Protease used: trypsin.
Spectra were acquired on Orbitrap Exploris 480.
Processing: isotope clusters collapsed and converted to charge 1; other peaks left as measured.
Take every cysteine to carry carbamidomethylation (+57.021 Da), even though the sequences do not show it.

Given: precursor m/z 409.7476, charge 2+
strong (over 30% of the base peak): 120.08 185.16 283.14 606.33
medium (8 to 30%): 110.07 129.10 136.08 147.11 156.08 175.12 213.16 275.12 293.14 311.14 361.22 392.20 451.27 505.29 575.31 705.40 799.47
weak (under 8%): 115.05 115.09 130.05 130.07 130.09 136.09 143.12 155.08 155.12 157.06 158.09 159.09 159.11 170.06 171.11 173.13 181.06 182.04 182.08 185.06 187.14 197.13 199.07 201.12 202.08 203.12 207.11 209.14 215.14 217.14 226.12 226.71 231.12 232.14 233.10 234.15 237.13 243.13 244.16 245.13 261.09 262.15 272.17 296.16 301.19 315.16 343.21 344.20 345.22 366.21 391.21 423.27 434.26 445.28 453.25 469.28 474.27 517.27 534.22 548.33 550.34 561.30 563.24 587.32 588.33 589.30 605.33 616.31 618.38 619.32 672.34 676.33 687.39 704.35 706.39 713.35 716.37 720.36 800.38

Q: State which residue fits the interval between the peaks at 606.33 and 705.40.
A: They sit 99.07 apart, and that matches valine (V) (residue mass 99.07).

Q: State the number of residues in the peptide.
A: 7 residues long.

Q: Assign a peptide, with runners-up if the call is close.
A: IVTIVHH
Assignment confidence: 90%
Alternatives: LVTLVHH (5%)
These differ only by I and L, which have the same mass.

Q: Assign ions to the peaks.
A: {"156.08": "y1", "293.14": "y2", "392.20": "y3", "606.33": "y5", "705.40": "y6", "213.16": "b2", "275.12": "y2-H2O", "588.33": "y5-H2O", "687.39": "y6-H2O", "344.20": "y6-H2O^2", "185.16": "a2", "451.27": "int TIVH", "110.07": "imm. H"}

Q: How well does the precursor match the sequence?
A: We calculate m/z 409.7478, so the error is -0.5 ppm.

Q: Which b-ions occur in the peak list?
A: b2.

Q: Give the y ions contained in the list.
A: y1, y2, y3, y5 and y6.